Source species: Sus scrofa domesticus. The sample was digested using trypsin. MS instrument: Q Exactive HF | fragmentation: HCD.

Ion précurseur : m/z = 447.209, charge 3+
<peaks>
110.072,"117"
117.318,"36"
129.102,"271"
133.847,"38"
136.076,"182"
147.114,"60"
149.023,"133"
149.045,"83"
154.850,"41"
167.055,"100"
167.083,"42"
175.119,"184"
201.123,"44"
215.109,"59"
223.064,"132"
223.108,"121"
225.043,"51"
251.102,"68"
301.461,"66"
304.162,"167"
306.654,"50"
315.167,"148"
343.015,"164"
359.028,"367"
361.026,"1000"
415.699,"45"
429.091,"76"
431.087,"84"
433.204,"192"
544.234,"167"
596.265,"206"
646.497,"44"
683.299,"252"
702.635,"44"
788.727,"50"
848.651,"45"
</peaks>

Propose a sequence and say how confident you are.
GDKQDISYEER (99%)

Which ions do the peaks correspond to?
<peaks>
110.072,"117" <n/a>
117.318,"36" <n/a>
129.102,"271" <n/a>
133.847,"38" <n/a>
136.076,"182" <imm(Y)>
147.114,"60" <n/a>
149.023,"133" <n/a>
149.045,"83" <n/a>
154.850,"41" <n/a>
167.055,"100" <n/a>
167.083,"42" <n/a>
175.119,"184" <y1>
201.123,"44" <n/a>
215.109,"59" <b4^2>
223.064,"132" <n/a>
223.108,"121" <n/a>
225.043,"51" <n/a>
251.102,"68" <n/a>
301.461,"66" <n/a>
304.162,"167" <y2>
306.654,"50" <n/a>
315.167,"148" <n/a>
343.015,"164" <n/a>
359.028,"367" <n/a>
361.026,"1000" <n/a>
415.699,"45" <n/a>
429.091,"76" <n/a>
431.087,"84" <n/a>
433.204,"192" <y3>
544.234,"167" <b5>
596.265,"206" <y4>
646.497,"44" <n/a>
683.299,"252" <y5>
702.635,"44" <n/a>
788.727,"50" <n/a>
848.651,"45" <n/a>
</peaks>

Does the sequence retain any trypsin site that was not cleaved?
Missed sites: 1, after K3.